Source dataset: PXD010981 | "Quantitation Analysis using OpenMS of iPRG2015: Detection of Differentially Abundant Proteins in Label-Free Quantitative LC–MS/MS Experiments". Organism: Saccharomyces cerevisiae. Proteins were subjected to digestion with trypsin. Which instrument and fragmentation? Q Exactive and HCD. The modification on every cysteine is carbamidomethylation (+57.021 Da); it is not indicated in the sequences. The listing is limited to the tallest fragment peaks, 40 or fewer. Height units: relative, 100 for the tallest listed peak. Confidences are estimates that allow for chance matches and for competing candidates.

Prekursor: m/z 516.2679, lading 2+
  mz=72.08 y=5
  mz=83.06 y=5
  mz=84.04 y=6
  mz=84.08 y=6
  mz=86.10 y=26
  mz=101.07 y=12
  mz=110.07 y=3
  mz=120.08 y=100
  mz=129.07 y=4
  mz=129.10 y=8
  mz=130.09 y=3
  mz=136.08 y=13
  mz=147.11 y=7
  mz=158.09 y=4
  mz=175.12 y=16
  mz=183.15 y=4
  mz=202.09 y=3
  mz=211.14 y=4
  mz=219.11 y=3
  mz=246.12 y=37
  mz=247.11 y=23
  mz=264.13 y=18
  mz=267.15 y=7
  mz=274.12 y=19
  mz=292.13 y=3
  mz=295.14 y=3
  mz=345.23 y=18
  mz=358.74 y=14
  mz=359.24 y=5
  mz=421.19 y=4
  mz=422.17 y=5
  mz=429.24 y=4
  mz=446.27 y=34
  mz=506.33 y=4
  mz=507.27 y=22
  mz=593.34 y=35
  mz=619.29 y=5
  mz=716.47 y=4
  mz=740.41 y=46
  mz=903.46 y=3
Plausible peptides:
- QYFFTGLR	99%
Modified residues: none
Precursor error: -2.3 ppm
Share of listed intensity explained: 73%
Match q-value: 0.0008
Organism: Saccharomyces cerevisiae
Peptide ends: one end was not made by the enzyme
Annotated peaks:
- immonium Q-NH3, 84.04
- immonium L/I, 86.10
- a(1), 101.07
- immonium F, 120.08
- immonium Y, 136.08
- y(1)-NH3, 158.09
- y(1), 175.12
- a(2), 264.13
- internal FF-CO, 267.15
- b(2)-H2O, 274.12
- b(2), 292.13
- internal FF, 295.14
- y(3), 345.23
- b(3)-H2O, 421.19
- b(3)-NH3, 422.17
- y(4)-NH3, 429.24
- y(4), 446.27
- prec-H2O(2+), 507.27
- y(5), 593.34
- y(6), 740.41
- y(7), 903.46